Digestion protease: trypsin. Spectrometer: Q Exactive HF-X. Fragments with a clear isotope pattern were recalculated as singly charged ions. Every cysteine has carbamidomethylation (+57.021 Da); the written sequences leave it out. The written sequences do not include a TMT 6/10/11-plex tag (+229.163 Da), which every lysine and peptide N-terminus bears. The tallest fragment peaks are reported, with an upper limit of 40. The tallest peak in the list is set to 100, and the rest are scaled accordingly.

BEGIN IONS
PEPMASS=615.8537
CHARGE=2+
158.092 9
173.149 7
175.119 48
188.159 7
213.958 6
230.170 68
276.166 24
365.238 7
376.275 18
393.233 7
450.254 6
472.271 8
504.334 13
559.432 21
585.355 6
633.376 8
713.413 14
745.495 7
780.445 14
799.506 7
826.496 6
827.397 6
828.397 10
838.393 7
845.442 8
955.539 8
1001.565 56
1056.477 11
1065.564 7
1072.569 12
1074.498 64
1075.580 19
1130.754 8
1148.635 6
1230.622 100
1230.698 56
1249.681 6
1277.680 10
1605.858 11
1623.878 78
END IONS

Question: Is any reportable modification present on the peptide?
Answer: No.

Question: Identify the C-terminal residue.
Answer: It is arginine (R).

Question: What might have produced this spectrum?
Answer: {"QNLQLETR": "99%"}

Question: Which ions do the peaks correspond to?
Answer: 230.170 [tag ion], 1230.698 [prec], 175.119 [y1], 276.166 [y2], 713.413 [b4], 158.092 [y1-17], 472.271 [b2], 955.539 [b6], 826.496 [b5], 585.355 [b3]

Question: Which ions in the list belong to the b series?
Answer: b2, b3, b4, b5 and b6.

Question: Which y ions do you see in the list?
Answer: y1 and y2.